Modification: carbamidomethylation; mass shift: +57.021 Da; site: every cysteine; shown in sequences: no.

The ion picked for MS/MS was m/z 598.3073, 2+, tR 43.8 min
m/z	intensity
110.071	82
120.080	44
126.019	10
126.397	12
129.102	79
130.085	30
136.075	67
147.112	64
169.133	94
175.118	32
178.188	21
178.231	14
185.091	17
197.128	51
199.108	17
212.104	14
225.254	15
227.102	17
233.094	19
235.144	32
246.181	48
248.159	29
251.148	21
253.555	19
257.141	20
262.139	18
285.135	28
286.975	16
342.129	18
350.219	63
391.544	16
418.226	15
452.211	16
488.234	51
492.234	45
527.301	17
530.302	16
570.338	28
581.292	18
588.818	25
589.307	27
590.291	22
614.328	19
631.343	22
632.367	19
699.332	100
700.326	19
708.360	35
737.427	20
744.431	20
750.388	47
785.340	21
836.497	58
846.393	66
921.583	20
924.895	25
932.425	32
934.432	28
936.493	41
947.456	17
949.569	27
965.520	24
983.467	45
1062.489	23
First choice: VLHFPNPEDK
Match probability: 0.99
Not ruled out: -
Modifications: none
Chemical formula: C55H82N14O16
Intensity explained: 36%
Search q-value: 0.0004
Order not fixed by the main ion series: V1-L2, P5-N6, P7-E8
Annotated peaks: y1 147.112 | y2 262.139 | y4 488.234 | y6 699.332 | y7 846.393 | y8 983.467 | y8++ 492.234 | b3 350.219 | y1-H2O 129.102 | y1-NH3 130.085 | prec-H2O++ 589.307 | int PED 342.129 | imm. H 110.071 | imm. F 120.080

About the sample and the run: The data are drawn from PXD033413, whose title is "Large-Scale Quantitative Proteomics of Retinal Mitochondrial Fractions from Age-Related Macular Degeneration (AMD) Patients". The sample material stems from Homo sapiens. Recorded for this sample: material: retinal pigment epithelium, organelle-enriched fraction; clinical group: no AMD (Minnesota Grading System stage 1). The enzyme used for digestion was trypsin. These spectra were measured on Orbitrap Fusion Lumos.